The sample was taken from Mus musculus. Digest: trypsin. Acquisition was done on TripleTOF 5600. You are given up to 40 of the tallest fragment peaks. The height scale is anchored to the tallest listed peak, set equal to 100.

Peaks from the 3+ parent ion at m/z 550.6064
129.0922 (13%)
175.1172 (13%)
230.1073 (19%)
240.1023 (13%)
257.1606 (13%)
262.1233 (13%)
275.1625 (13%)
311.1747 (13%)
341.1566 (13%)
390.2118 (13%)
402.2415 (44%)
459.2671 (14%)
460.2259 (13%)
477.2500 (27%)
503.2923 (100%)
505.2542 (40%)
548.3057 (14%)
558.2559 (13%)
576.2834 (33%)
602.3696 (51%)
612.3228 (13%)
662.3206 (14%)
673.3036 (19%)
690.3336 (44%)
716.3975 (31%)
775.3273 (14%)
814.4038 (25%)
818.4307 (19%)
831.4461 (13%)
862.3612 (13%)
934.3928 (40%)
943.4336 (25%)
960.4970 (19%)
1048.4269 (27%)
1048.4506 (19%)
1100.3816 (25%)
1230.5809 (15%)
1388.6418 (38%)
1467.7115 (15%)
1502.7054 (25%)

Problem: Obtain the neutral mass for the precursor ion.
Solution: The calculation (m/z − 1.00728) × 3 returns 1648.797 Da.

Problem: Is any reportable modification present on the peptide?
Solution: No, there is none to report.

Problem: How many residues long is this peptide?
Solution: 14 amino acid residues.

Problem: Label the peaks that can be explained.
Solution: 175.12 = y1, 257.16 = y2-NH3, 402.24 = y3, 503.29 = y4, 505.25 = b4, 576.28 = b5, 602.37 = y5, 673.30 = b6-NH3, 690.33 = b6, 716.40 = y6, 814.40 = y7-NH3, 831.45 = y7, 934.39 = b8, 943.43 = y8-NH3, 1048.45 = b9

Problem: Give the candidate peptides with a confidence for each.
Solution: RFNSANEDNVTQVR
Posterior probability: 99%

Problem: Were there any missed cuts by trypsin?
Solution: 1; cleavage was missed after R1.

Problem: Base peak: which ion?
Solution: Assignment for m/z 503.2923: y4, i.e. the last 4 residues (TQVR), charge 1+.

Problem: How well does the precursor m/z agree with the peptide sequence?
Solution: The expected m/z is 550.6045, making the error +3.4 ppm.